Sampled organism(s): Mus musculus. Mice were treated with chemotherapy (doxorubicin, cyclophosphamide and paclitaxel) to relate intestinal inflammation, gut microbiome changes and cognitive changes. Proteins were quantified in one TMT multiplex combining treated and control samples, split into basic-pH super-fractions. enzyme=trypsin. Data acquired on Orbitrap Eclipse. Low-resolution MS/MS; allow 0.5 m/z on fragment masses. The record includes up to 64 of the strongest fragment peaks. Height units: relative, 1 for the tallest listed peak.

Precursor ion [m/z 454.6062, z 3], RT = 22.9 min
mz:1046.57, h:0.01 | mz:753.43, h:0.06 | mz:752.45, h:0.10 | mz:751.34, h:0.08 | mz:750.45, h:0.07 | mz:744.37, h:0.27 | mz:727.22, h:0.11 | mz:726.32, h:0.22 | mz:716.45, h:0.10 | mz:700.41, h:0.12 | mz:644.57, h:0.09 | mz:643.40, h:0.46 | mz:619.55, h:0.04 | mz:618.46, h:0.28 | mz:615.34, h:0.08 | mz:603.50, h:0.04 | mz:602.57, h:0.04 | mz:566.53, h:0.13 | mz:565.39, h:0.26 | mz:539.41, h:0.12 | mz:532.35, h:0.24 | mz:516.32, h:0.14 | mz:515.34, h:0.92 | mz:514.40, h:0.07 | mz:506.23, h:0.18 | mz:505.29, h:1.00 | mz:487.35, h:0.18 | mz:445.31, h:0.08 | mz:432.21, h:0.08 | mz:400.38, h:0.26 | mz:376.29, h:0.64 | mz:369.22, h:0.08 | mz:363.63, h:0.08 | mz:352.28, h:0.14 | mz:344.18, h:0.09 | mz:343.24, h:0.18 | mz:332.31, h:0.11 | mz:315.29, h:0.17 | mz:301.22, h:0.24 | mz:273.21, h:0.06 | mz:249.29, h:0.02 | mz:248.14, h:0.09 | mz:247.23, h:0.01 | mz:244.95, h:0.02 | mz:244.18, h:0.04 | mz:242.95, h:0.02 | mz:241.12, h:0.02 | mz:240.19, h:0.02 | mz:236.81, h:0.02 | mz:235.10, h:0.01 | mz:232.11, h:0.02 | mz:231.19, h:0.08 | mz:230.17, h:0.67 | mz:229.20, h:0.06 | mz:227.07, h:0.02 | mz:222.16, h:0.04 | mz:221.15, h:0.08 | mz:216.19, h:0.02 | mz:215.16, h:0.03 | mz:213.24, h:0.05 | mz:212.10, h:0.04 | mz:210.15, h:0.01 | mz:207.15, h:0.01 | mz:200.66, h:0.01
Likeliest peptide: [TMT6plex]-AVDQTIEK[TMT6plex]
Confidence: confident
Theoretical neutral mass: 1360.7968 Da
Error: -0.0 ppm
Matched intensity: 54%
Protein match: Lysosome membrane protein 2 (Scarb2, O35114)
Position in protein: 32-39
Organism: Mus musculus
Precursor neutral mass: 1360.797 Da
Order not fixed by the main ion series: none
Fragment matches:
mz:1046.57, h:0.01, id:unassigned | mz:753.43, h:0.06, id:unassigned | mz:752.45, h:0.10, id:unassigned | mz:751.34, h:0.08, id:unassigned | mz:750.45, h:0.07, id:unassigned | mz:744.37, h:0.27, id:b5 | mz:727.22, h:0.11, id:unassigned | mz:726.32, h:0.22, id:unassigned | mz:716.45, h:0.10, id:unassigned | mz:700.41, h:0.12, id:unassigned | mz:644.57, h:0.09, id:b4 13C | mz:643.40, h:0.46, id:b4 | mz:619.55, h:0.04, id:y3 13C | mz:618.46, h:0.28, id:y3 | mz:615.34, h:0.08, id:unassigned | mz:603.50, h:0.04, id:unassigned | mz:602.57, h:0.04, id:unassigned | mz:566.53, h:0.13, id:unassigned | mz:565.39, h:0.26, id:unassigned | mz:539.41, h:0.12, id:unassigned | mz:532.35, h:0.24, id:unassigned | mz:516.32, h:0.14, id:b3 13C | mz:515.34, h:0.92, id:b3 | mz:514.40, h:0.07, id:unassigned | mz:506.23, h:0.18, id:y2 13C | mz:505.29, h:1.00, id:y2 | mz:487.35, h:0.18, id:a3 or y2-H2O | mz:445.31, h:0.08, id:unassigned | mz:432.21, h:0.08, id:unassigned | mz:400.38, h:0.26, id:b2 | mz:376.29, h:0.64, id:y1 | mz:369.22, h:0.08, id:unassigned | mz:363.63, h:0.08, id:b5-H2O++ | mz:352.28, h:0.14, id:unassigned | mz:344.18, h:0.09, id:unassigned | mz:343.24, h:0.18, id:unassigned | mz:332.31, h:0.11, id:unassigned | mz:315.29, h:0.17, id:unassigned | mz:301.22, h:0.24, id:b1 | mz:273.21, h:0.06, id:a1 | mz:249.29, h:0.02, id:unassigned | mz:248.14, h:0.09, id:unassigned | mz:247.23, h:0.01, id:unassigned | mz:244.95, h:0.02, id:unassigned | mz:244.18, h:0.04, id:unassigned | mz:242.95, h:0.02, id:unassigned | mz:241.12, h:0.02, id:unassigned | mz:240.19, h:0.02, id:unassigned | mz:236.81, h:0.02, id:unassigned | mz:235.10, h:0.01, id:unassigned | mz:232.11, h:0.02, id:unassigned | mz:231.19, h:0.08, id:unassigned | mz:230.17, h:0.67, id:unassigned | mz:229.20, h:0.06, id:unassigned | mz:227.07, h:0.02, id:unassigned | mz:222.16, h:0.04, id:unassigned | mz:221.15, h:0.08, id:unassigned | mz:216.19, h:0.02, id:unassigned | mz:215.16, h:0.03, id:unassigned | mz:213.24, h:0.05, id:unassigned | mz:212.10, h:0.04, id:unassigned | mz:210.15, h:0.01, id:unassigned | mz:207.15, h:0.01, id:unassigned | mz:200.66, h:0.01, id:unassigned